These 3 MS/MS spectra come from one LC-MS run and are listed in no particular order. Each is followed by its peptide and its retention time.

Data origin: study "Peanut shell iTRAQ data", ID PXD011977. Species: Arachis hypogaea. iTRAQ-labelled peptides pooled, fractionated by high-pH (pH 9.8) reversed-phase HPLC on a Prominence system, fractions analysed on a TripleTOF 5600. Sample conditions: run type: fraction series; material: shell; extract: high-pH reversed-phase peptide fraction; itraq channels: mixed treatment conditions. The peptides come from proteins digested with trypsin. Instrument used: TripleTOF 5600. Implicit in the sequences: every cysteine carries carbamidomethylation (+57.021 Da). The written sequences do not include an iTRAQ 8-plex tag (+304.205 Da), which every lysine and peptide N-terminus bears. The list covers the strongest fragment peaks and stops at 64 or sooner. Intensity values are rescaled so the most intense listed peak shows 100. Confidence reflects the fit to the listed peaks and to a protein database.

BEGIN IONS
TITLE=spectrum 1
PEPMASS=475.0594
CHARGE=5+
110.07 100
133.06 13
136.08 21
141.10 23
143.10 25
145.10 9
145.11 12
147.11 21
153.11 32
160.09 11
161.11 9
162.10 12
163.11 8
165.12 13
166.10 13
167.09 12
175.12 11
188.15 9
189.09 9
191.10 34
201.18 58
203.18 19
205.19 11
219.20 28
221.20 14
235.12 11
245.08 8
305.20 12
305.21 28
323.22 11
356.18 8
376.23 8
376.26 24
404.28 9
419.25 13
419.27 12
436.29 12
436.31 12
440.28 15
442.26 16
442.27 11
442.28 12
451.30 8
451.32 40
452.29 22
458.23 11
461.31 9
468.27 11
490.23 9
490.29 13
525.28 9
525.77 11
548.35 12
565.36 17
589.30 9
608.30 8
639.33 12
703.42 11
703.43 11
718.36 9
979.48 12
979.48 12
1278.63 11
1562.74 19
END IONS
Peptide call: HM(ox)EGFGVHTYTLLNK (99%)
Explained peaks:
- 451.32: y1
- 565.36: y2
- 442.27: b1
- 589.30: b2
- 718.36: b3
- 979.48: b6
- 490.23: b6 2+
- 608.30: b8 2+
- 1562.74: b11-H2O
- 110.07: imm H
- 136.08: imm Y
- 305.21: intact tag
Recorded at 16.4 min

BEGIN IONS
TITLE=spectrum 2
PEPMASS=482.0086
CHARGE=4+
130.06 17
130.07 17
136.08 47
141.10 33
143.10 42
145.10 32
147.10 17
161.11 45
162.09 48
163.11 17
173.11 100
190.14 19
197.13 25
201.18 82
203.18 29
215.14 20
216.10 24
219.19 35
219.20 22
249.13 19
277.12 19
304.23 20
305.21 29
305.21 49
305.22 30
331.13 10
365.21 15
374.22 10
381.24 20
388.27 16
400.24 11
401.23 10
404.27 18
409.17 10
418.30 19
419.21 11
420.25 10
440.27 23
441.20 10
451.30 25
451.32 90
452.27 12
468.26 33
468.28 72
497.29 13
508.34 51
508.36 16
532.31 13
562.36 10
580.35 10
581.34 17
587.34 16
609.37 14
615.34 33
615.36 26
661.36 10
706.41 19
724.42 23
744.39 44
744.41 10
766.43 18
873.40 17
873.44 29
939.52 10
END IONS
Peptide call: YFEEISQDTGK (99%)
Explained peaks:
- 451.32: y1
- 508.34: y2
- 724.42: y4
- 939.52: y6
- 468.28: b1
- 615.34: b2
- 744.39: b3
- 873.44: b4
- 706.41: y4-H2O
- 587.34: a2
- 136.08: imm Y
- 305.21: intact tag
Recorded at 27.3 min

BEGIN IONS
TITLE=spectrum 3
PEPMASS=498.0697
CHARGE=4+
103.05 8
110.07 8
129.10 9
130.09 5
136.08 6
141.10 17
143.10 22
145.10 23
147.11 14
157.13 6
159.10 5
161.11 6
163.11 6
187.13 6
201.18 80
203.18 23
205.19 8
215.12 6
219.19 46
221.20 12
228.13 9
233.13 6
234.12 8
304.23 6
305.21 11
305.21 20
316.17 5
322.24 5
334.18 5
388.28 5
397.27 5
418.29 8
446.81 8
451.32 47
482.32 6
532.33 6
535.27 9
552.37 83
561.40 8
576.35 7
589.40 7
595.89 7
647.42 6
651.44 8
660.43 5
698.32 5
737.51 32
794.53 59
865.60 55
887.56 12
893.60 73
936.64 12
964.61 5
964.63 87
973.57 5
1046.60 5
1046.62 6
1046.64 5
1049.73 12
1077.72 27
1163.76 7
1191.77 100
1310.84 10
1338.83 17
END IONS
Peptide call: KGVAINFVTK (99%)
Explained peaks:
- 451.32: y1
- 552.37: y2
- 651.44: y3
- 737.51: b1
- 794.53: b2
- 893.60: b3
- 964.63: b4
- 1077.72: b5
- 1191.77: b6
- 1338.83: b7
- 865.60: a3
- 936.64: a4
- 1049.73: a5
- 1310.84: a7
- 228.13: int. IN
- 305.21: intact tag
Recorded at 17.1 min